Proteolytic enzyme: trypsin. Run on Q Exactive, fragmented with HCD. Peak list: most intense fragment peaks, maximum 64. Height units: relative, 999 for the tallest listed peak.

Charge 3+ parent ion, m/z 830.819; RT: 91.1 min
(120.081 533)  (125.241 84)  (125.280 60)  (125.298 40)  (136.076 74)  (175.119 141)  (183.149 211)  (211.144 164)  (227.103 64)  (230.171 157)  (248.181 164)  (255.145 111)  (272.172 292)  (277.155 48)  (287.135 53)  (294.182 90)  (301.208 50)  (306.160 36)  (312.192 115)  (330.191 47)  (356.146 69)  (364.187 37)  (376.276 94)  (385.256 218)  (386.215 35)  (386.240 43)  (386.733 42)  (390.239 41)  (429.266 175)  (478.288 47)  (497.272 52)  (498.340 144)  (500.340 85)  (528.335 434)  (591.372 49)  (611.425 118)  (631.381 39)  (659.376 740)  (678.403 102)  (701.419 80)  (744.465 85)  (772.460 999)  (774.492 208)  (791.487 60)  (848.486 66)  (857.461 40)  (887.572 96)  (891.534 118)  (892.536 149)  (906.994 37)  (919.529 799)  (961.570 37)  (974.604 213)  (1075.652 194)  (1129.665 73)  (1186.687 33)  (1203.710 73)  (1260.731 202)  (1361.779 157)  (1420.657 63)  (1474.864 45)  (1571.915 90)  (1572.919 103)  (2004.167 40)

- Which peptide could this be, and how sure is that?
  - (tmt)-AQVMLFPLTGQTSLYILLPR 0.99

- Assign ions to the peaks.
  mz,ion
772.460,b5
919.529,b6
659.376,b4
120.081,immonium F
528.335,b3
272.172,y2
385.256,y3
974.604,y8
183.149,internal PL-CO
774.492,y6
1260.731,y11
1075.652,y9
429.266,b2
211.144,internal PL
230.171,cleaved tag
1361.779,y12
498.340,y4
175.119,y1
611.425,y5
891.534,a6
312.192,internal PLT
255.145,y2-NH3
1572.919,y14 13C
887.572,y7
1571.915,y14
294.182,internal PLT-H2O
744.465,a5
500.340,a3
136.076,immonium Y
1129.665,b8
1203.710,y10
287.135,internal TGQ
497.272,internal PLTGQ
301.208,b1
277.155,internal LY
1474.864,y13
390.239,internal LYI
631.381,a4
364.187,internal SLY
1186.687,y10-NH3

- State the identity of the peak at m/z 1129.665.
  For m/z 1129.665, the assignment is b8: the first 8 residues (AQVMLFPL), charge 1+.

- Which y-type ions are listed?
  y1, y2, y3, y4, y5, y6, y7, y8, y9, y10, y11, y12, y13 and y14.

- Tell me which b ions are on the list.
  b1, b2, b3, b4, b5, b6 and b8.